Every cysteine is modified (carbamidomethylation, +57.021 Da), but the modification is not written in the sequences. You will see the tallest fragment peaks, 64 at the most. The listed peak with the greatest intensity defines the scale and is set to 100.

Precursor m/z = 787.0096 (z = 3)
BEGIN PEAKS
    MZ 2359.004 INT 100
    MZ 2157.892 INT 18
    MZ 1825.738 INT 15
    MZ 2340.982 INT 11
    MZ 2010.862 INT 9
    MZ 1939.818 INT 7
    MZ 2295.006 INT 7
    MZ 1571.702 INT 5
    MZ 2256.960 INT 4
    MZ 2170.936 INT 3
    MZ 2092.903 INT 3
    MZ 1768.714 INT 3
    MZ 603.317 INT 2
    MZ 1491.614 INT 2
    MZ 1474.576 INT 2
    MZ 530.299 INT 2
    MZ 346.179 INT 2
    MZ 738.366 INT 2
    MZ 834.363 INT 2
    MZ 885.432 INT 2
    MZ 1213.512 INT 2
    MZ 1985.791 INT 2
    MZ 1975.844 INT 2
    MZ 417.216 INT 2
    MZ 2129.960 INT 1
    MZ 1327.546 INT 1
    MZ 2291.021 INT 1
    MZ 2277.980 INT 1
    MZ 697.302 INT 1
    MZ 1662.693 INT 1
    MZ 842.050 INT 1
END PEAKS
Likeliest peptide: TSGHWQHYSENM[+15.9949]FSFEVEK (confidence 90%)
Elemental formula: C105H143N27O34S
Calculated monoisotopic mass: 2358.0011 Da
Precursor mass error: +2.5 ppm
Backbone bonds with an ion: 7 of 18
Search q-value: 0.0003
Neutral mass: 2358.007 Da
Termini: one end was not made by the enzyme
Order not fixed by the main ion series: T1-S2, G3-Q6, Y8-E10, S14-K19
Ion assignments:
697.30  b6
738.37  y6
834.36  b7
885.43  y7
1213.51  b10
1327.55  b11
1474.58  b12
1662.69  y13
2170.94  y17
2359.00  prec

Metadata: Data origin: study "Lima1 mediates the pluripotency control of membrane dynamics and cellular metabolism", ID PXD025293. Biological source: Mus musculus. Recorded for this sample: treatment: proximity-dependent biotinylation of Lima1 interactors; extract: anti-biotin antibody enrichment of biotinylated peptides. Digestion: trypsin. The spectra were recorded on timsTOF Pro. The peak lists were processed by MaxQuant, which moves fragments of known charge to their 1+ m/z.